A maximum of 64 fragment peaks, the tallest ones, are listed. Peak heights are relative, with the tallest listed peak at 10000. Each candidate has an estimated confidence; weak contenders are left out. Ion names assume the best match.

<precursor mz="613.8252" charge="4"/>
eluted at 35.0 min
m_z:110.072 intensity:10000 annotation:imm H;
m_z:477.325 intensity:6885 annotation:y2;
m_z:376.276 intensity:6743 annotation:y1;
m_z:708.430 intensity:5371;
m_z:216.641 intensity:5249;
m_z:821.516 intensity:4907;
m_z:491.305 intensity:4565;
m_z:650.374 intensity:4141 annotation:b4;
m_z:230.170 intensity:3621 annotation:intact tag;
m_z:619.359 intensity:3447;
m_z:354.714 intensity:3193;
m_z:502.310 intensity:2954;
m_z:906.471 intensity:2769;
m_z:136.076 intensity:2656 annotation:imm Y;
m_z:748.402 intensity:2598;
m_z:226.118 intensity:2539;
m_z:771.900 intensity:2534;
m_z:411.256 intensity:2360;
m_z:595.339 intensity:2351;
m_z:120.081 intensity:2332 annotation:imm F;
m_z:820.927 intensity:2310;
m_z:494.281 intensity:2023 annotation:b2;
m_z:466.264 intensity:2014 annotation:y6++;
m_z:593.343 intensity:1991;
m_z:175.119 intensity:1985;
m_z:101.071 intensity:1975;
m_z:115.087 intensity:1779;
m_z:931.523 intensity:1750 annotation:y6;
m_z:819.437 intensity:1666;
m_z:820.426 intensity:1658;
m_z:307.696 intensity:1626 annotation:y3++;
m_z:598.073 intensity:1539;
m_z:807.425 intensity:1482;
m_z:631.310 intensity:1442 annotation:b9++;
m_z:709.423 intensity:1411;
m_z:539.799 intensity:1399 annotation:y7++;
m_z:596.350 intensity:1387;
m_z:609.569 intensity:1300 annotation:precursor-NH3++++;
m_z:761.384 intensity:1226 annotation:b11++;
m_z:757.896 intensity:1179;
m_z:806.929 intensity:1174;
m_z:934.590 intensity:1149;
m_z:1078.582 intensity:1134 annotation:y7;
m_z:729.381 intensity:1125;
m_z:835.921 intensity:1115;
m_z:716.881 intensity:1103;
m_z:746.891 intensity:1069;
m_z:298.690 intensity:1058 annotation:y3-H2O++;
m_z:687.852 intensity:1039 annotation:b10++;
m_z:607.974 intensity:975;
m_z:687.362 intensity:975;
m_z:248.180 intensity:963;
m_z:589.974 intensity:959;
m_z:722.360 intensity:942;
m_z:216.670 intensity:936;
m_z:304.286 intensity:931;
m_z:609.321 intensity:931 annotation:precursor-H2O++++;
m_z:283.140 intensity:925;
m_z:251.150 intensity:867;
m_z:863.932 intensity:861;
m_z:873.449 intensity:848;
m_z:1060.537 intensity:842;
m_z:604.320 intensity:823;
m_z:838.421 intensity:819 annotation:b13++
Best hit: [+229.1629]-TYVGPM[+15.9949]TEHLFPGYHTK[+229.1629]
ID confidence: 99%
Competing matches: none in contention
Calculated mass: 2451.2662 Da
Precursor error: +2.2 ppm
Explained intensity: 39%
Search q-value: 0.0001
Source protein: Multifunctional procollagen lysine hydroxylase and glycosyltransferase LH3 (Plod3, Q5U367)
Organism: Rattus norvegicus
Stretches of unproven order: T1-Y2, V3-G4, P5-H9, P12-G13
Apparently also in the isolation window: [+229.1629]-HEVLLISAEQDK[+229.1629], charge 3, m/z 614.02; its peaks: 491.31 (y2) | 595.34 (b3) | 619.36 (y3) | 708.43 (b4) | 748.40 (y4) | 819.44 (y5) | 906.47 (y6) | 934.59 (b6)

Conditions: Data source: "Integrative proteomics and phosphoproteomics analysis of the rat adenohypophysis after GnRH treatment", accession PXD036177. Origin (species): Rattus norvegicus. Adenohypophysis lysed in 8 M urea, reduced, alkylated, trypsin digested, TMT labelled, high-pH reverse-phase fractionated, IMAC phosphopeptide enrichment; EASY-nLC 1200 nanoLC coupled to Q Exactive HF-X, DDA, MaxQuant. Experimental condition: material: adenohypophysis; multiplexed conditions: negative control and GnRH (gonadorelin) treated. Proteins were cut into peptides with trypsin. Method used for fragmentation: HCD.